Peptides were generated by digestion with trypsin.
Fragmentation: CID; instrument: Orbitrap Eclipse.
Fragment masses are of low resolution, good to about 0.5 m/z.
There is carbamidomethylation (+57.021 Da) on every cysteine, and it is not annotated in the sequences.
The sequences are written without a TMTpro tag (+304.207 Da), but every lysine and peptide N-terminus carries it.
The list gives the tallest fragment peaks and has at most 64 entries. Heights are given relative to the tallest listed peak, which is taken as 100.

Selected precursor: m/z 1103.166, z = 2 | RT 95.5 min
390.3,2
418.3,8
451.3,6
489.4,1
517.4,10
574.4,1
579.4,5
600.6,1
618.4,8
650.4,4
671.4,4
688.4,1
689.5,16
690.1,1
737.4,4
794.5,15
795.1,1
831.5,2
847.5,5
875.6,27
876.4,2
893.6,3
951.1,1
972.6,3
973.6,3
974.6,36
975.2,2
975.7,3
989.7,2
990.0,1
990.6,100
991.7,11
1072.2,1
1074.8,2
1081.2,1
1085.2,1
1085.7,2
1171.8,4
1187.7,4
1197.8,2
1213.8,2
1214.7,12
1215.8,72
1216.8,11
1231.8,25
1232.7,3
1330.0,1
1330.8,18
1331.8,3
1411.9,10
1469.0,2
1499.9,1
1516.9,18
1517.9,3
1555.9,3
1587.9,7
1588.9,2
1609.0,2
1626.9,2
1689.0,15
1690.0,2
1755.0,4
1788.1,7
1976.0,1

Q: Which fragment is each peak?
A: 451.3 (y1); 579.4 (y2); 650.4 (y3); 737.4 (y4); 794.5 (y5); 893.6 (y6); 990.6 (y7); 1231.8 (y9); 1330.8 (y10); 1516.9 (y11); 1587.9 (y12); 1689.0 (y13); 1788.1 (y14); 418.3 (b1); 517.4 (b2); 618.4 (b3); 689.5 (b4); 875.6 (b5); 974.6 (b6); 1215.8 (b8); 1411.9 (b10); 1469.0 (b11); 1555.9 (b12); 1626.9 (b13); 1755.0 (b14); 972.6 (y7-H2O); 1213.8 (y9-H2O); 1214.7 (y9-NH3); 671.4 (b4-H2O); 1609.0 (b13-H2O); 390.3 (a1); 489.4 (a2); 847.5 (a5); 876.4 (b5+i); 991.7 (y7+i); 1216.8 (b8+i); 1232.7 (y9+i); 1331.8 (y10+i); 1517.9 (y11+i); 1588.9 (y12+i); 1690.0 (y13+i)

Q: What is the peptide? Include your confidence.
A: {"LVTAWVQLPVGSAQK": "99%"}

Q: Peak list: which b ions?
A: b1, b2, b3, b4, b5, b6, b8, b10, b11, b12, b13 and b14.

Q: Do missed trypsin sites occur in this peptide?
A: It has none.